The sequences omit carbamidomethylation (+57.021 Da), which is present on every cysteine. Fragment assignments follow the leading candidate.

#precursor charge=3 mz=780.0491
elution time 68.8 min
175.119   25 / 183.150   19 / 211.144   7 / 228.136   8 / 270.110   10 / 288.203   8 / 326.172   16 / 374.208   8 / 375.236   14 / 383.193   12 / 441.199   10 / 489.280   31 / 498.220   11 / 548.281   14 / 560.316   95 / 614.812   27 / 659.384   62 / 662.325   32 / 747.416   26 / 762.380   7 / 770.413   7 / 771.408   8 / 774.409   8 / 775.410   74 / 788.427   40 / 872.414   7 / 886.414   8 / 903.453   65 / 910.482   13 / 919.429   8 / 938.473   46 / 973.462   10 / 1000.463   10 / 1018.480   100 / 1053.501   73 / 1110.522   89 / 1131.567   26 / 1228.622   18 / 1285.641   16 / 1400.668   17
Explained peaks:
m/z 175.12: y1
m/z 183.15: internal PL-CO
m/z 211.14: internal PL
m/z 228.14: internal NL
m/z 270.11: internal DGP
m/z 288.20: y2
m/z 326.17: internal PLD
m/z 375.24: y3
m/z 383.19: internal DGPL
m/z 441.20: internal PLDD
m/z 489.28: y4
m/z 548.28: b4
m/z 560.32: y5
m/z 614.81: y11^2
m/z 659.38: y6
m/z 662.33: b5
m/z 747.42: a6
m/z 770.41: y7-H2O
m/z 775.41: b6
m/z 788.43: y7
m/z 903.45: y8
m/z 910.48: a7
m/z 938.47: b7
m/z 1000.46: y9-H2O
m/z 1018.48: y9
m/z 1053.50: b8
m/z 1110.52: b9
m/z 1131.57: y10
m/z 1228.62: y11
m/z 1285.64: y12
m/z 1400.67: y13
Likeliest peptide: YRVENLYDGPLDDEVANSIR
Conf.: almost certain, 99%
PTMs: none
Mass error: +0.8 ppm
Cleavages seen: 16 of 19
Protein: EF2, translation elongation factor 2 (EF2, D7FZQ6)
Species: Ectocarpus siliculosus
Order not fixed by the main ion series: Y1-E4

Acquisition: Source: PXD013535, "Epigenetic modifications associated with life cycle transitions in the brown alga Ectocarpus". The sample was sourced from Ectocarpus siliculosus. Sample details: strain: Ec32; material: histones from isolated nuclei; extract: acid-extracted histones, SDS-PAGE gel band, protease digest. Digestion enzyme: trypsin. Which instrument and fragmentation? Q Exactive HF-X and HCD.